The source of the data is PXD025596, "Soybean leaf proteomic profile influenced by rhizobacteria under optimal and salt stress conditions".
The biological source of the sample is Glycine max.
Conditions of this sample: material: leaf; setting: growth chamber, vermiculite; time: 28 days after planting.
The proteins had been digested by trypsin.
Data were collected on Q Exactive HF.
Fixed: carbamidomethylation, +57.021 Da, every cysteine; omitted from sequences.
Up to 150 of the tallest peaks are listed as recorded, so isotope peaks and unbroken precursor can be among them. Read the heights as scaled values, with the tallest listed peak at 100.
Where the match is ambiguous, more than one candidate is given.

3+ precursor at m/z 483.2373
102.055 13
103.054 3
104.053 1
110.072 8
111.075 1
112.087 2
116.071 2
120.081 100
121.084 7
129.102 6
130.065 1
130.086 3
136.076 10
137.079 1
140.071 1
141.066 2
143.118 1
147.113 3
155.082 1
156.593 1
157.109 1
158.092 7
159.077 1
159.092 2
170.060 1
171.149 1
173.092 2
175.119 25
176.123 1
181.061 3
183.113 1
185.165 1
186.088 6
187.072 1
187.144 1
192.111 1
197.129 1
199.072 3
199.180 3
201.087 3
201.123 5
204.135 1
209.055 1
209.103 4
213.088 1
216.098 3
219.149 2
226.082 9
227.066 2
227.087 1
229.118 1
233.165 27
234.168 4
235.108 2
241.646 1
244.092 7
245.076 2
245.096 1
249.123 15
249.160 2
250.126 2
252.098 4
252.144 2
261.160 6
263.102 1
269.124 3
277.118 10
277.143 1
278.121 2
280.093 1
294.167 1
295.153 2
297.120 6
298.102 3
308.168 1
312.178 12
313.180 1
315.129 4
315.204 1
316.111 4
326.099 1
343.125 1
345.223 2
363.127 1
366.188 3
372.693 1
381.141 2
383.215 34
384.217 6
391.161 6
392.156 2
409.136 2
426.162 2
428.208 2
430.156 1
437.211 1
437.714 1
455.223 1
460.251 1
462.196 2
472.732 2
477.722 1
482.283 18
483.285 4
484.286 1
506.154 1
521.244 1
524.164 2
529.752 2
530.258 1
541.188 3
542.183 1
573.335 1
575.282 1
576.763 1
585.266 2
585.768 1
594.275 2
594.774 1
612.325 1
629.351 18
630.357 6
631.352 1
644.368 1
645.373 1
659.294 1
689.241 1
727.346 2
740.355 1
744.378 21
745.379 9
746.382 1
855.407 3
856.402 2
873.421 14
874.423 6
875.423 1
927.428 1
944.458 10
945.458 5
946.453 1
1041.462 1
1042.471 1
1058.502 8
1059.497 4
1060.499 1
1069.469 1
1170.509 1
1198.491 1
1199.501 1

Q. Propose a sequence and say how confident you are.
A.
  IFENAEDFVAHR (confidence 0.99)

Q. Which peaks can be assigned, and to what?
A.
mz,ion
120.08,immonium F
383.22,y(3)
233.17,a(2)
175.12,y(1)
744.38,y(6)
629.35,y(5)
249.12,internal FE-CO
873.42,y(7)
102.06,immonium E
312.18,y(2)
277.12,internal FE
944.46,y(8)
226.08,internal EN-H2O
745.38,y(6) 13C
110.07,immonium H
1058.50,y(9)
121.08,immonium F 13C
244.09,internal EN
158.09,y(1)-NH3
261.16,b(2)
297.12,internal ENA-H2O
384.22,y(3) 13C
874.42,y(7) 13C
186.09,internal NA
630.36,y(5) 13C
391.16,internal FEN
945.46,y(8) 13C
315.13,internal ENA
1059.50,y(9) 13C
234.17,a(2) 13C
209.10,internal AH
366.19,y(3)-NH3
855.41,y(7)-H2O
201.09,internal AE
216.10,internal EN-CO
295.15,y(2)-NH3
472.73,y(8)²⁺
227.07,internal ED-H2O
462.20,internal FENA
235.11,internal DF-CO
278.12,internal FE 13C
428.21,y(7)-H2O²⁺
173.09,internal AE-CO
529.75,y(9)²⁺
585.27,y(10)-H2O²⁺
112.09,immonium R-NH3
250.13,internal FE-CO 13C
727.35,y(6)-NH3
594.28,y(10)²⁺
245.08,internal ED
263.10,internal DF
437.21,y(7)²⁺
372.69,y(6)²⁺
875.42,y(7) 13C2
430.16,internal NAED
585.77,y(10)-H2O²⁺ 13C
659.29,y(11)-NH3²⁺
192.11,y(3)²⁺
156.59,y(2)²⁺
746.38,y(6) 13C2
176.12,y(1) 13C
245.10,internal EN 13C
612.33,y(5)-NH3
521.24,y(9)-NH3²⁺
313.18,y(2) 13C
1060.50,y(9) 13C2
241.65,y(4)²⁺
530.26,y(9)²⁺ 13C
157.11,y(1)-H2O
594.77,y(10)²⁺ 13C
227.09,internal EN-H2O 13C
575.28,b(5)
437.71,y(7)²⁺ 13C
927.43,y(8)-NH3
294.17,y(2)-H2O
1170.51,y(10)-NH3
111.08,immonium H 13C

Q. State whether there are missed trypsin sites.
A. Missed sites: 0.